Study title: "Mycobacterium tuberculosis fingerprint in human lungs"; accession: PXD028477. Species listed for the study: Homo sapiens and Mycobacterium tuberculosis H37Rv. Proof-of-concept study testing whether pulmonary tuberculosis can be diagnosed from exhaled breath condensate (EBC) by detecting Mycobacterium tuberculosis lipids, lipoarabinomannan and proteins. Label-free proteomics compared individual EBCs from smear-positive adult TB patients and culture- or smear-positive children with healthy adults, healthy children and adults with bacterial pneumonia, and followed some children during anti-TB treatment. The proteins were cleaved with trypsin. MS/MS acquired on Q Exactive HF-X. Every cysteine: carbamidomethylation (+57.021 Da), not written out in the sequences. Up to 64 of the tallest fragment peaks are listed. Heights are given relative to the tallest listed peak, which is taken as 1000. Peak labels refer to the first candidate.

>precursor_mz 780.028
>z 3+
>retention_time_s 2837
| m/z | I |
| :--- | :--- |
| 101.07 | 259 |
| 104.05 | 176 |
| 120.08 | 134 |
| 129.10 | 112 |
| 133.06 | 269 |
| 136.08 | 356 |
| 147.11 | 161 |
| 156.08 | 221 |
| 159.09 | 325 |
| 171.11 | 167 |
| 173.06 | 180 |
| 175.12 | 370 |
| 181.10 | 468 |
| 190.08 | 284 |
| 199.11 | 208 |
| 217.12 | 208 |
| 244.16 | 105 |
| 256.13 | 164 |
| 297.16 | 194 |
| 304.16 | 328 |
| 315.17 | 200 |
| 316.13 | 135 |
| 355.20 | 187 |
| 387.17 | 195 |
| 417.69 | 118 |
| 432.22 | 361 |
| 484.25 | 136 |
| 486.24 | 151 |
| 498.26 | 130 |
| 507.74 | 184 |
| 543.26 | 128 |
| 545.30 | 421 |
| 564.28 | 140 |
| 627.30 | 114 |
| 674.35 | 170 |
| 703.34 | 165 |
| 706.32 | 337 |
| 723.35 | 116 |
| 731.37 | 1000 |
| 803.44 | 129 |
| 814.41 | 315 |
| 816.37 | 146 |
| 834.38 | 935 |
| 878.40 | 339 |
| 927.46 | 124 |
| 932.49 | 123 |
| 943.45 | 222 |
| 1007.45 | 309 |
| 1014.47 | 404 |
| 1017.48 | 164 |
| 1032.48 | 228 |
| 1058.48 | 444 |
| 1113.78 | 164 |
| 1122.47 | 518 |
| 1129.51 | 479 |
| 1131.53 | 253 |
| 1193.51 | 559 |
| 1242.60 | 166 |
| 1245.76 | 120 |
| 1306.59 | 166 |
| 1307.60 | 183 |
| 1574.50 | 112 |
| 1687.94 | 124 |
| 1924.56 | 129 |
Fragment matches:
  175.12 y1 +R
  304.16 y2 +E
  432.22 y3 +Q
  545.30 y4 +L
  674.35 y5 +E
  731.37 y6 +G
  878.40 y7 +M[+15.9949]
  1007.45 y8 +E
  1122.47 y9 +D
  1193.51 y10 +A
  1306.59 y11 +L
  316.13 b3 +MPS
  387.17 b4 +A
  486.24 b5 +V
  543.26 b6 +G
  706.32 b7 +Y
  834.38 b8 +Q
  1032.48 b10 +PT
  814.41 y7-CH4SO
  943.45 y8-CH4SO
  1058.48 y9-CH4SO
  1129.51 y10-CH4SO
  1242.60 y11-CH4SO
  816.37 b8-H2O
  1014.47 b10-H2O
  171.11 internal AV
  181.10 internal PT-H2O
  199.11 internal PT
  256.13 internal PSA
  315.17 internal SAVG
  355.20 internal PSAV
  498.26 internal PTLAD
  627.30 internal PTLADE
  101.07 immonium Q
  104.05 immonium M
  136.08 immonium Y
  1307.60 y11 isotope
Matches: {"MPSAVGYQPTLADEM[+15.9949]GELQER": 0.99}
Theoretical neutral mass: 2337.0617 Da | Share of listed intensity explained: 72% | Backbone bonds with an ion: 17 of 20 | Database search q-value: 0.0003 | Species: Mycobacterium tuberculosis | Residues whose order the peaks leave open: M1-S3, P9-T10